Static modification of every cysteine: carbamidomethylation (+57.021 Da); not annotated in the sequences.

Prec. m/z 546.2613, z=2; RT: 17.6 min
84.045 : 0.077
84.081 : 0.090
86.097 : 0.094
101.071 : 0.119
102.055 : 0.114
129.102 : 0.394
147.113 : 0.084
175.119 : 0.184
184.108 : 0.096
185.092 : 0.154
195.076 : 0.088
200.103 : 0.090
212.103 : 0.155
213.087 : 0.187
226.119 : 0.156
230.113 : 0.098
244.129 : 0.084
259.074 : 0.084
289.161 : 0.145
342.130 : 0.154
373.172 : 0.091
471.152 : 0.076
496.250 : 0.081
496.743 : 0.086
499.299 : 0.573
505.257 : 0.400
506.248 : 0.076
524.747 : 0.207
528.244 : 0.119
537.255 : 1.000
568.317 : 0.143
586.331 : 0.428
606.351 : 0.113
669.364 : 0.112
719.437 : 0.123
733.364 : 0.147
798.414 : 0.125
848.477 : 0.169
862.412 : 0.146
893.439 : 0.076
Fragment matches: y(1) (175.119), y(2) (289.161), y(4) (499.299), y(5) (586.331), y(6) (733.364), y(7) (862.412), b(2) (230.113), y(5)-H2O (568.317), y(6)-CH4SO (669.364), y(7)-CH4SO (798.414), b(2)-H2O (212.103), b(2)-NH3 (213.087), b(3)-NH3 (342.130), a(1) (101.071), precursor-H2O++ (537.255), int SP (185.092), imm(E-H2O) (84.045), imm(L/I) (86.097), imm(E) (102.055)
Proposed peptides:
1. QTEM(ox)SPLNR | 99%
Modified residues: oxidation on M4
Calculated mass: 1090.5077 Da
Precursor error: +0.3 ppm
Intensity explained: 60%
Bond coverage: 6 of 8
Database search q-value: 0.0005
Neutral mass: 1090.508 Da

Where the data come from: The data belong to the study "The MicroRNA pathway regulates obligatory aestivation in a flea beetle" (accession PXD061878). Source species: Psylliodes chrysocephalus. Proteolysis was carried out with trypsin. These are HCD spectra acquired on Q Exactive.